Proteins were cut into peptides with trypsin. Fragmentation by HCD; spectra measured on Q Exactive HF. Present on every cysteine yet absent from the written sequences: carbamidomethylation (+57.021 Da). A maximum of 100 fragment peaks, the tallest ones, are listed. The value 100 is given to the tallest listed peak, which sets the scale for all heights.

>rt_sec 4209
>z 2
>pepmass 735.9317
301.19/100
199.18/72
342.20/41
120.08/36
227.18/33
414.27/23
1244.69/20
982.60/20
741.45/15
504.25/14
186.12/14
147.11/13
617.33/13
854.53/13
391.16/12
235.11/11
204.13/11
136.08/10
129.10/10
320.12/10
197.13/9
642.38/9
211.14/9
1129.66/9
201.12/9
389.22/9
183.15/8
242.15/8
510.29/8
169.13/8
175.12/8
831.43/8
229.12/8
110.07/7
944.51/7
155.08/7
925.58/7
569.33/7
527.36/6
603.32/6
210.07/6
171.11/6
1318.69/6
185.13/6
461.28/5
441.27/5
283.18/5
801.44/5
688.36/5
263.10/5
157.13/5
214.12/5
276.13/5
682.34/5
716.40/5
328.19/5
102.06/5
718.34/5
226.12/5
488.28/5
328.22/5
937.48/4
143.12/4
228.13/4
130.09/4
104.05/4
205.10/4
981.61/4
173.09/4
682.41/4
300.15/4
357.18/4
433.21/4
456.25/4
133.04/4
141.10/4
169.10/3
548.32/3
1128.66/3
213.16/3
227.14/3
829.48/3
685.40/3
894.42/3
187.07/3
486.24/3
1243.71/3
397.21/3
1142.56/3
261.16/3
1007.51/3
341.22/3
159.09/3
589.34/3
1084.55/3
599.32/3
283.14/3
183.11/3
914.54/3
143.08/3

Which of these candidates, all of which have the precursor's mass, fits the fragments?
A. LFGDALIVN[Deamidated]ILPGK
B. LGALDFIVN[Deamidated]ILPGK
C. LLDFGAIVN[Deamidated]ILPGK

C, peptide LLDFGAIVN[Deamidated]ILPGK. b and y ions matched: 14 for A, 13 for B and 17 for C.

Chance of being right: 99%
Assigned peaks: immonium F (120.08); y(1)-18 (129.10); y(1)-17 (130.09); y(1) (147.11); int PG (155.08); int AI-28 (157.13); int LP-28 (183.15); int AI (185.13); y(2)-18 (186.12); a(2) (199.18); int LD-28 (201.12); y(2) (204.13); int FG (205.10); int LP (211.14); int IV (213.16); b(2) (227.18); int LD (229.12); int DF-28 (235.11); int GAI (242.15); int DF (263.10); int FGA (276.13); y(3)-18 (283.18); y(3) (301.19); int DFG (320.12); int IVN[Deamidated] (328.19); int GAIV (341.22); b(3) (342.20); int DFGA (391.16); y(4) (414.27); int LDFG (433.21); int IVN[Deamidated]I (441.27); y(5) (527.36); a(6) (589.34); b(6)-18 (599.32); b(6) (617.33); y(6) (642.38); y(7) (741.45); b(8) (829.48); y(8) (854.53); y(9) (925.58); b(9) (944.51); y(10) (982.60); y(11) (1129.66); y(12) (1244.69)